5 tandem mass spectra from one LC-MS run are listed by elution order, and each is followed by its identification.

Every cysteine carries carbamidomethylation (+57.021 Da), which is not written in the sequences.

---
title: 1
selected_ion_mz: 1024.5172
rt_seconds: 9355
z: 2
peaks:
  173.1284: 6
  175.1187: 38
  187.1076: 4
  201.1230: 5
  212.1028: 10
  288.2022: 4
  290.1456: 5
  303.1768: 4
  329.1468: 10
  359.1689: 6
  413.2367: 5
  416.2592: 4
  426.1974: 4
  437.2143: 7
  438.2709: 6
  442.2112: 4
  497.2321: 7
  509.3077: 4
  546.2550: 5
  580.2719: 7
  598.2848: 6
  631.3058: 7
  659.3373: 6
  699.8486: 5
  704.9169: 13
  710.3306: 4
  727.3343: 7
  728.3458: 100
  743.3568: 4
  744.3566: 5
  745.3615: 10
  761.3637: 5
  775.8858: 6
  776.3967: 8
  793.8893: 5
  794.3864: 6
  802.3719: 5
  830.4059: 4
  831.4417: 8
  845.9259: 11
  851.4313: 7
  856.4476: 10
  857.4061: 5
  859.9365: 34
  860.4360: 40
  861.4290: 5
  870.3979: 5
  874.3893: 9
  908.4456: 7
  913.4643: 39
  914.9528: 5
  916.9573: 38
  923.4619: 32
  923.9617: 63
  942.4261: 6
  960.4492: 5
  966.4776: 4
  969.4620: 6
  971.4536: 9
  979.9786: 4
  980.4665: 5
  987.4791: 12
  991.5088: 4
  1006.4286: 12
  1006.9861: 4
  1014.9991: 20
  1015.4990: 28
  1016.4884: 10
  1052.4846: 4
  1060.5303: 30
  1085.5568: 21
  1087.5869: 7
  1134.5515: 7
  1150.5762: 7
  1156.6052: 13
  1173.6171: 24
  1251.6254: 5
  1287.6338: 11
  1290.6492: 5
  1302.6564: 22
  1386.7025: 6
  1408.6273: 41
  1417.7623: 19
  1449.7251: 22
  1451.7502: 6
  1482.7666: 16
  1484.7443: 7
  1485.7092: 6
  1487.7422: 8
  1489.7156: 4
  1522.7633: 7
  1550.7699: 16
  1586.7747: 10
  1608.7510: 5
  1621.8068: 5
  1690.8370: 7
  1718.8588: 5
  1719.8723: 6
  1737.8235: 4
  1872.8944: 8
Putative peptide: VGVIASLPCYSAANVDQQR - 0.90
Matched intensity: 16%; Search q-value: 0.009; Residues whose order the peaks leave open: V1-A5, P8-Y10, S11-A12, A13-V15, D16-Q17
Annotated peaks: {"y1 +R": 175.1187, "y2 +Q": 303.1768, "y4 +DQ": 546.2550, "y7 +ANV": 830.4059, "y12": 1408.6273, "y13^2+ +L": 761.3637, "y14 +S": 1608.7510, "b10": 1060.5303, "y9-NH3": 971.4536, "y18-NH3^2+": 966.4776, "b6-H2O": 509.3077, "b15-H2O": 1484.7443, "precursor-H2O^2+": 1015.4990}
Looks chimeric with: VDNPATFELFGKPGHFDR, 2+, precursor 1024.00. Ions: y2 290.1456, b3 329.1468, b4 426.1974, y3 437.2143, b5 497.2321, b6 598.2848, y6 728.3458, b8 874.3893, y8 913.4643, b9 987.4791, b10 1134.5515, y10 1173.6171, y11 1302.6564, y12 1449.7251, y13 1550.7699, y14 1621.8068, y15 1718.8588, b17 1872.8944

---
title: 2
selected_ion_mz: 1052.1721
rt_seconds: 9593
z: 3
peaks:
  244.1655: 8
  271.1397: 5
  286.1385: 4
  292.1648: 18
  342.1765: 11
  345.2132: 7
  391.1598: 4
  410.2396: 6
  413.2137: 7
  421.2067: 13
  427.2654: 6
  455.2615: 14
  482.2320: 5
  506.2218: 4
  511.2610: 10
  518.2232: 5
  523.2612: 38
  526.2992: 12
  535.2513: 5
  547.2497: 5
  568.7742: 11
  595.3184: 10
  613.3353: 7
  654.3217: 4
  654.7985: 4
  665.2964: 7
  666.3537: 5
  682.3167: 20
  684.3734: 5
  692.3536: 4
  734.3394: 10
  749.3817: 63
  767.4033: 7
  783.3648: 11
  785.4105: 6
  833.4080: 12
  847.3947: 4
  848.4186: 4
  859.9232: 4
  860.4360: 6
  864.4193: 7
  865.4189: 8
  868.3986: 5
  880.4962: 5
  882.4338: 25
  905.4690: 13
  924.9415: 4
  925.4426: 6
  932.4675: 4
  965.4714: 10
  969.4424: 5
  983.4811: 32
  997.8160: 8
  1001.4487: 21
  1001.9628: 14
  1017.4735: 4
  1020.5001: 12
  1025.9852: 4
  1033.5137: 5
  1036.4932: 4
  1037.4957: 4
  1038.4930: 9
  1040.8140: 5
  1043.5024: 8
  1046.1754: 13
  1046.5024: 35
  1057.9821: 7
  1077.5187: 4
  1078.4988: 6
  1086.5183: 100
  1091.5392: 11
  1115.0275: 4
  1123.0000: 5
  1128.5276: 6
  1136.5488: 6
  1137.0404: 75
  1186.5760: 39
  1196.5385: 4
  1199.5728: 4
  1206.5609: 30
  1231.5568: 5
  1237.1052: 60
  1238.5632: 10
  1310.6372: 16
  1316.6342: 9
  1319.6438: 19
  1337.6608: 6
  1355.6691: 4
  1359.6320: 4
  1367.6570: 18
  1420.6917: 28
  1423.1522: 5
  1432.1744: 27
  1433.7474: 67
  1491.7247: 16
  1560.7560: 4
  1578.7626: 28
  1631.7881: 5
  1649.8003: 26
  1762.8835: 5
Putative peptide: YKENFTVTPPEIALNEGDDRINDGQYR - 0.99
Matched intensity: 50%; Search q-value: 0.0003; Residues whose order the peaks leave open: P9-E11, A13-E16, G17-D18, I21-D23, G24-R27
Annotated peaks: {"y4": 523.2612, "y7 +IND": 865.4189, "y8^2+ +R": 511.2610, "y9 +D": 1136.5488, "y9^2+": 568.7742, "y11^2+ +GD": 654.7985, "y15^2+": 868.3986, "y16^2+ +I": 924.9415, "y19^2+ +PPE": 1086.5183, "y20^2+ +T": 1137.0404, "y21^2+ +V": 1186.5760, "y22^2+ +T": 1237.1052, "y23^2+ +F": 1310.6372, "y24^2+ +N": 1367.6570, "y25^2+ +E": 1432.1744, "y26^3+ +K": 997.8160, "b2 +YK": 292.1648, "b3 +E": 421.2067, "b4 +N": 535.2513, "b5 +F": 682.3167, "b6 +T": 783.3648, "b7 +V": 882.4338, "b8 +T": 983.4811, "b23^2+": 1316.6342, "y19-H2O^2+": 1077.5187, "y20-NH3^2+": 1128.5276, "b4-NH3": 518.2232, "b5-NH3": 665.2964, "b7-H2O": 864.4193, "b8-H2O": 965.4714, "a5": 654.3217, "precursor-H2O^3+": 1046.1754, "precursor-NH3^3+": 1046.5024, "int. ENF": 391.1598, "y16^2+ M+1": 925.4426}
Looks chimeric with: GAAAALASATIDADGVPSGYTPK, 2+, precursor 1052.53. Ions: y2 244.1655, b4 271.1397, b5 342.1765, y3 345.2132, b6 455.2615, b7 526.2992, y7 749.3817, b10 785.4105, y9 905.4690, y10 1020.5001, y11 1091.5392, y12 1206.5609, y13 1319.6438, b16 1355.6691, y14 1420.6917, y15 1491.7247, y16 1578.7626, y17 1649.8003, y18 1762.8835

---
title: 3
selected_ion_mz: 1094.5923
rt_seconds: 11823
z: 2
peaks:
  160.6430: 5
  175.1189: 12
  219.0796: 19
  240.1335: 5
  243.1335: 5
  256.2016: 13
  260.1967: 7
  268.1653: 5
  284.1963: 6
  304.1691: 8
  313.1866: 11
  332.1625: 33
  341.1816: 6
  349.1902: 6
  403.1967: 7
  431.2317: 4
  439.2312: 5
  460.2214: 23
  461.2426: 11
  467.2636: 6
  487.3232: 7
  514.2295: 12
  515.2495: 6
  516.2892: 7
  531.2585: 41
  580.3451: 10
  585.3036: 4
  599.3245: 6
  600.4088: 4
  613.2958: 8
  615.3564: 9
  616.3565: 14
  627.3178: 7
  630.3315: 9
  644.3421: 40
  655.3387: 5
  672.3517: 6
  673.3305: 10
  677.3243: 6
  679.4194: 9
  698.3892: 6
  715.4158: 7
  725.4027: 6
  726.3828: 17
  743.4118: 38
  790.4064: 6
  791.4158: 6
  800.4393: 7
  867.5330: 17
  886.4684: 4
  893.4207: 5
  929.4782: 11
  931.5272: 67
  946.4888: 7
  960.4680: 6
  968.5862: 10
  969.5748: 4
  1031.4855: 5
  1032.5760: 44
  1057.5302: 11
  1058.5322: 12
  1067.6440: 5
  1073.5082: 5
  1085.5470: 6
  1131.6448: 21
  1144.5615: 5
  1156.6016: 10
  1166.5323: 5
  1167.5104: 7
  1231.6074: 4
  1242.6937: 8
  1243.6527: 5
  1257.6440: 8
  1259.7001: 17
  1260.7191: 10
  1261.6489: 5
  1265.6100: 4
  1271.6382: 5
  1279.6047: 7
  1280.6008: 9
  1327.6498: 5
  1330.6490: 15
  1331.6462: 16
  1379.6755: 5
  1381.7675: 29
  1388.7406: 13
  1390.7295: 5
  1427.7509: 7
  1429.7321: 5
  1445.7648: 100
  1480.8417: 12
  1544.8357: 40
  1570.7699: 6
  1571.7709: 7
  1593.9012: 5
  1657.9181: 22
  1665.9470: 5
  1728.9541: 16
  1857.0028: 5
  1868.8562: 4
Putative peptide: M[Oxidation]ALQALVGEQVTPSM[Oxidation]LNLLK - 0.99
Matched intensity: 67%; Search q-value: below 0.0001; Residues whose order the peaks leave open: M1-A2, P13-M15, N17-L18, L19-K20
Annotated peaks: {"y2 +LK": 260.1967, "y4 +NL": 487.3232, "y5 +L": 600.4088, "y8 +PSM[Oxidation]": 931.5272, "y9 +T": 1032.5760, "y10 +V": 1131.6448, "y11 +Q": 1259.7001, "y12 +E": 1388.7406, "y13 +G": 1445.7648, "y14 +V": 1544.8357, "y15 +L": 1657.9181, "y16 +A": 1728.9541, "y17 +Q": 1857.0028, "b2 +M[Oxidation]A": 219.0796, "b3 +L": 332.1625, "b4 +Q": 460.2214, "b5 +A": 531.2585, "b6 +L": 644.3421, "b7 +V": 743.4118, "b8 +G": 800.4393, "b9 +E": 929.4782, "b10 +Q": 1057.5302, "b11 +V": 1156.6016, "b12 +T": 1257.6440, "y8-CH4SO": 867.5330, "y10-CH4SO": 1067.6440, "y13-CH4SO": 1381.7675, "y13-H2O": 1427.7509, "y14-CH4SO": 1480.8417, "b3-CH4SO": 268.1653, "b5-CH4SO": 467.2636, "b5-NH3": 514.2295, "b6-CH4SO": 580.3451, "b6-NH3": 627.3178, "b7-H2O": 725.4027, "b7-NH3": 726.3828, "b15-H2O": 1570.7699, "a3": 304.1691, "a7": 715.4158, "int. ALV": 284.1963, "int. ALQ": 313.1866, "b10 M+1": 1058.5322, "b15-H2O M+1": 1571.7709}

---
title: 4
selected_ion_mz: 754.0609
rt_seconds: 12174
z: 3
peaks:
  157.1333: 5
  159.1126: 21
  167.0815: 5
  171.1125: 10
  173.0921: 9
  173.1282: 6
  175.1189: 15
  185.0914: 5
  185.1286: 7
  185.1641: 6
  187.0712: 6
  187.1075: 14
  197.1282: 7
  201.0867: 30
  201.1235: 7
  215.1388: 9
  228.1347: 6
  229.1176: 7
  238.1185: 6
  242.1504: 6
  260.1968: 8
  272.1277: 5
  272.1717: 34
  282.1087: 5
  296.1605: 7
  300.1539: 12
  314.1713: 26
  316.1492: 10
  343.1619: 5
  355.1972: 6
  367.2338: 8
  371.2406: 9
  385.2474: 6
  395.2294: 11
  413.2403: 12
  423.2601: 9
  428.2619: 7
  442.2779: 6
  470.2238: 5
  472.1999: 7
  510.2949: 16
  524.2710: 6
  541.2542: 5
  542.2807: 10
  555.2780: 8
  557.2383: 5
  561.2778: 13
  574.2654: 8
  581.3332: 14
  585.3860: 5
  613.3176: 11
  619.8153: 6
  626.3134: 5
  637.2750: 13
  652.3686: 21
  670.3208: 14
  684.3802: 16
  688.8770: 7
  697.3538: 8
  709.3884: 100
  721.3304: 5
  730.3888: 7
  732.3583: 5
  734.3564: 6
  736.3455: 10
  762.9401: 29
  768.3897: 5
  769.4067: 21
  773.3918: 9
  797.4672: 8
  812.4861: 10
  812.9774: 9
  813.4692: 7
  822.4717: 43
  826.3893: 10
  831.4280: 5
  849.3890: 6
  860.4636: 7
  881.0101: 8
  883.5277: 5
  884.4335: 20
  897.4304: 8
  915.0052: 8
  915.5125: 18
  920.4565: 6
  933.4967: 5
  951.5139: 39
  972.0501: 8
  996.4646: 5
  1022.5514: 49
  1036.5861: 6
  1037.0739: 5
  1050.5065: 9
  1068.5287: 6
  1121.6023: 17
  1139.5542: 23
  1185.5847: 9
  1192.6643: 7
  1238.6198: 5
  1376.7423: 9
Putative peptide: EALVEAGVDPSAVAEIGAASYLK - 0.99
Matched intensity: 54%; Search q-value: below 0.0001; Residues whose order the peaks leave open: E1-A2, G7-V8, P10-S11, L22-K23
Annotated peaks: {"y2 +LK": 260.1968, "y3 +Y": 423.2601, "y4 +S": 510.2949, "y5 +A": 581.3332, "y6 +A": 652.3686, "y7 +G": 709.3884, "y7^2+": 355.1972, "y8 +I": 822.4717, "y9 +E": 951.5139, "y10 +A": 1022.5514, "y12 +AV": 1192.6643, "y14 +PS": 1376.7423, "y14^2+": 688.8770, "b2 +EA": 201.0867, "b3 +L": 314.1713, "b4 +V": 413.2403, "b5 +E": 542.2807, "b6 +A": 613.3176, "b8 +GV": 769.4067, "b9 +D": 884.4335, "b11 +PS": 1068.5287, "b12 +A": 1139.5542, "b13 +V": 1238.6198, "y9-H2O": 933.4967, "b3-H2O": 296.1605, "b4-H2O": 395.2294, "b5-H2O": 524.2710, "b11-H2O": 1050.5065, "a2": 173.0921, "a4": 385.2474, "int. AL-CO": 157.1333, "int. PS-H2O": 167.0815, "int. AV": 171.1125, "int. PS": 185.0914, "int. AL": 185.1286, "int. VE-CO": 201.1235, "int. AGV": 228.1347, "int. VE": 229.1176, "int. AVA": 242.1504, "int. VEA": 300.1539, "int. AGVD": 343.1619, "int. PSAVAE": 555.2780}

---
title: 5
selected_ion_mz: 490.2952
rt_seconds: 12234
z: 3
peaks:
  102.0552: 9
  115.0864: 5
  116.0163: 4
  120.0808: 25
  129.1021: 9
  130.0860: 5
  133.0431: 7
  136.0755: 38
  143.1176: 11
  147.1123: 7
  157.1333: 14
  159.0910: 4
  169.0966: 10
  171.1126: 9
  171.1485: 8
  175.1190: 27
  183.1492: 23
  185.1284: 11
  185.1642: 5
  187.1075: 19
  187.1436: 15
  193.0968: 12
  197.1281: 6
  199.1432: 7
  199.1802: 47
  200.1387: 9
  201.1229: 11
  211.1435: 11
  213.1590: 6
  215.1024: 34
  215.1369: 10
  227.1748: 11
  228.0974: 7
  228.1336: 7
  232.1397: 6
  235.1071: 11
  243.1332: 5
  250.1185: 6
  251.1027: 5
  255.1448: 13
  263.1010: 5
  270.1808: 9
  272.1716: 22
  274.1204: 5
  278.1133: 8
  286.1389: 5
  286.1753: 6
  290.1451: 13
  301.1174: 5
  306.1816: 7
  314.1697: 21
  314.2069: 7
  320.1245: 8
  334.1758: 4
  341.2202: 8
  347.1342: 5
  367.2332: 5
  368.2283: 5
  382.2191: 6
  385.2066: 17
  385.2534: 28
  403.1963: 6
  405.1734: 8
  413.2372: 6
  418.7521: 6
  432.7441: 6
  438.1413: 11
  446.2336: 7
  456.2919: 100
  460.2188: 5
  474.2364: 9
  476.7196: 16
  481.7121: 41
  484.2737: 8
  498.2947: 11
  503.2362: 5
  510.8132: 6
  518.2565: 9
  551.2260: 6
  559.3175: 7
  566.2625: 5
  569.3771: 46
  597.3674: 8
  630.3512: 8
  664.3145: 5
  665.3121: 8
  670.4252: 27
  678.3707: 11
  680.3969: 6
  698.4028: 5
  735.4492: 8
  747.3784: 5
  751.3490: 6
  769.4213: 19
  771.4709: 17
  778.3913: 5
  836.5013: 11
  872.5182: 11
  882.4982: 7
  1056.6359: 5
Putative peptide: VDVVALTTTLALPR - 0.99
Matched intensity: 38%; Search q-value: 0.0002; Residues whose order the peaks leave open: V1-D2
Annotated peaks: {"y1 +R": 175.1190, "y2 +P": 272.1716, "y3 +L": 385.2534, "y4 +A": 456.2919, "y5 +L": 569.3771, "y6 +T": 670.4252, "y7 +T": 771.4709, "y8 +T": 872.5182, "y10 +AL": 1056.6359, "b2 +VD": 215.1024, "b3 +V": 314.1697, "b4 +V": 413.2372, "b5 +A": 484.2737, "b6 +L": 597.3674, "b7 +T": 698.4028, "y2-NH3": 255.1448, "y3-NH3": 368.2283, "b7-H2O": 680.3969, "b9-H2O": 882.4982, "a2": 187.1075, "a3": 286.1753, "int. VVA": 270.1808, "int. DVVA": 385.2066}

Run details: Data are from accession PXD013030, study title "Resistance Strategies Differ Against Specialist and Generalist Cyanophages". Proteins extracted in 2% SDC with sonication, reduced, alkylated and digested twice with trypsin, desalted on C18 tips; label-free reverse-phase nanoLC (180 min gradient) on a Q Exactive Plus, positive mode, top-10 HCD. The sample: organism: Synechococcus; treatment: uninfected. The peptides result from digestion with trypsin. Peptides were fragmented with HCD.